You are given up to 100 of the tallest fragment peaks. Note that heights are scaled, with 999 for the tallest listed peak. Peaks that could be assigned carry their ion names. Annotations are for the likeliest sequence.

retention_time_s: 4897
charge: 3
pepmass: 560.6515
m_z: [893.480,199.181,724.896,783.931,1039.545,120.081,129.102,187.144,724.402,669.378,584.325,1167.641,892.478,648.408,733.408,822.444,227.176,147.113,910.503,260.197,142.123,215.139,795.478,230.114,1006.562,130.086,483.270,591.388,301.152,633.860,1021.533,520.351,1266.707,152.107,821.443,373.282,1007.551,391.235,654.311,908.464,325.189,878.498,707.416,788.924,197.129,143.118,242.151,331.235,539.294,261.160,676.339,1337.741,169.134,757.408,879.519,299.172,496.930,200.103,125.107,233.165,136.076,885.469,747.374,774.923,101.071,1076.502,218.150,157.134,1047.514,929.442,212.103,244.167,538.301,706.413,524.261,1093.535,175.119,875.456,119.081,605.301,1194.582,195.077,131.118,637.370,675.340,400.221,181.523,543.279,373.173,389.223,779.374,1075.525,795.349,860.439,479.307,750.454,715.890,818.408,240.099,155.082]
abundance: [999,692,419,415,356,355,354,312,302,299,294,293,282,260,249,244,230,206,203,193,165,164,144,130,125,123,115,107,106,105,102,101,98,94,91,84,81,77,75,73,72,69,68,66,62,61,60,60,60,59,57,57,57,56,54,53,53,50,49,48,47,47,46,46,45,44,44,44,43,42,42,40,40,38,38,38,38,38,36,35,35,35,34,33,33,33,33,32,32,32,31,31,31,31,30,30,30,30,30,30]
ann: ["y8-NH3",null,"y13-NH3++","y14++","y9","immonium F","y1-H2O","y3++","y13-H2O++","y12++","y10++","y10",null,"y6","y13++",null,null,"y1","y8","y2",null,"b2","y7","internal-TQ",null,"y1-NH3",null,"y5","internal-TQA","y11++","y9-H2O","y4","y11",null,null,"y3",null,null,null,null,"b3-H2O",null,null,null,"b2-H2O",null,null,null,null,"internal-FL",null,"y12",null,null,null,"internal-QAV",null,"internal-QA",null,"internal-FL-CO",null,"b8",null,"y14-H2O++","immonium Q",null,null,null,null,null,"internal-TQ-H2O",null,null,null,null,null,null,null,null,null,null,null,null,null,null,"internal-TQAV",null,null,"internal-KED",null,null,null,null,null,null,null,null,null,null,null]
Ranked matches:
1) LTQAVKEDFGAFLLK (0.99)
Mods: none
Elemental formula: C79H126N18O22
Matched intensity: 63%
Observed mass: 1678.933 Da
Order not fixed by the main ion series: none
Likely interfering peptide: LLADDLFLAK/2 at m/z 559.83, with y2 218.150, b2 227.176, y3 331.235, y6 706.413, y7 821.443, y8 892.478

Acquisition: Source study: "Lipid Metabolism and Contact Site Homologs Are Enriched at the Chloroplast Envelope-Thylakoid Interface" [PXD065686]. The sample was taken from Lathyrus oleraceus. Recorded for this sample: material: chloroplast membrane fraction; extract: sucrose gradient membrane fraction, in-gel tryptic digest. Digestion of the proteins employed trypsin. Recorded on Orbitrap Eclipse.